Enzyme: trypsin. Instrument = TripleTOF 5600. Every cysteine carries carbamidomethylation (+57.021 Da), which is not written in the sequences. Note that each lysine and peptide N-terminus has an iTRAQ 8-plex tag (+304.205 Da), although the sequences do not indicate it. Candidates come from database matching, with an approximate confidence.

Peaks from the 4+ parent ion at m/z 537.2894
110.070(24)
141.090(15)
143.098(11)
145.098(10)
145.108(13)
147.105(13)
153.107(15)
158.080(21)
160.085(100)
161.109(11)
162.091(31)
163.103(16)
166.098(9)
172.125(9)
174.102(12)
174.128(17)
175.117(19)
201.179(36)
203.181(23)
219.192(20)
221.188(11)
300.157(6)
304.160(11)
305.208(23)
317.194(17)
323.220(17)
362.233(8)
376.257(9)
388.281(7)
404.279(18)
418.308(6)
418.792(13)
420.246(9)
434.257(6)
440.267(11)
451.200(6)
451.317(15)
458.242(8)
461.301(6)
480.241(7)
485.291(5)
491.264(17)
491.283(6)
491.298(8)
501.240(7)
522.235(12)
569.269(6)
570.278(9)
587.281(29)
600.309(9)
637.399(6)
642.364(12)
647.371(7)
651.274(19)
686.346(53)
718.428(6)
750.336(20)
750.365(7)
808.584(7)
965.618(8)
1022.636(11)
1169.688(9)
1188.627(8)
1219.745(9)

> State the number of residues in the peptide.
A total of 13 residues.

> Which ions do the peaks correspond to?
175.117 y1; 304.160 y2; 404.279 b1; 418.792 b2++; 451.200 y3; 480.241 y8-H2O++; 522.235 y4; 642.364 b6++; 651.274 y5; 686.346 y6-CH4SO; 750.336 y6; 808.584 a2; 965.618 b3; 1022.636 b4; 1169.688 b5

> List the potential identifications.
VKEGM[Oxidation]NIVEAM[Oxidation]ER [99%]

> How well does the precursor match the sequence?
The computed m/z is 537.2919; the error is therefore -4.6 ppm.

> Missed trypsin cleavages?
1: after K2.